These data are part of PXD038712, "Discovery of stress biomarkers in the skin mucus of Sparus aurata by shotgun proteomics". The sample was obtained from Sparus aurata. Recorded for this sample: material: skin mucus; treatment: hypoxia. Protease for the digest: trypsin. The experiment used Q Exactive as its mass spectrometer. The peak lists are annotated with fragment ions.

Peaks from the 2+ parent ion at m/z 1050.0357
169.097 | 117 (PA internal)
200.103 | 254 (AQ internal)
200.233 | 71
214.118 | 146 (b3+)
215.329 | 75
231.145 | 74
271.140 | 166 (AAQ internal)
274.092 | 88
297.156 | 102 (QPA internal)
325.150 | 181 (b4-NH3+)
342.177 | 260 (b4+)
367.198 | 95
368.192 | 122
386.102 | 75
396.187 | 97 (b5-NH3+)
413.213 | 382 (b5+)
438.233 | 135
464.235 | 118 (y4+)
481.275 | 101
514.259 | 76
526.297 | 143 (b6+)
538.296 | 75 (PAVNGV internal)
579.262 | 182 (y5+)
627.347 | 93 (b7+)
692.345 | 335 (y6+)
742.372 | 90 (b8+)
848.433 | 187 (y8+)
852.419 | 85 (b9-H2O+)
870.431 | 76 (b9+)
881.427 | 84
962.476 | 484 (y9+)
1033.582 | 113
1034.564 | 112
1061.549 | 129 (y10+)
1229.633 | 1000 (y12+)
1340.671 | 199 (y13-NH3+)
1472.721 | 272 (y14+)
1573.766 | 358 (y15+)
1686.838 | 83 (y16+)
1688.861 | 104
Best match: AAAQALTDQPAVNGVIDDTTK
ID confidence: 99%
Close rivals: nothing close
Modified residues: none | Elemental formula: C88H147N25O34 | Matched intensity: 81% | Bonds covered: 13 of 20 | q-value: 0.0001 | Organism: Sparus aurata | Observed mass: 2098.057 Da | Residues whose order the peaks leave open: P10-A11, G14-V15, D18-K21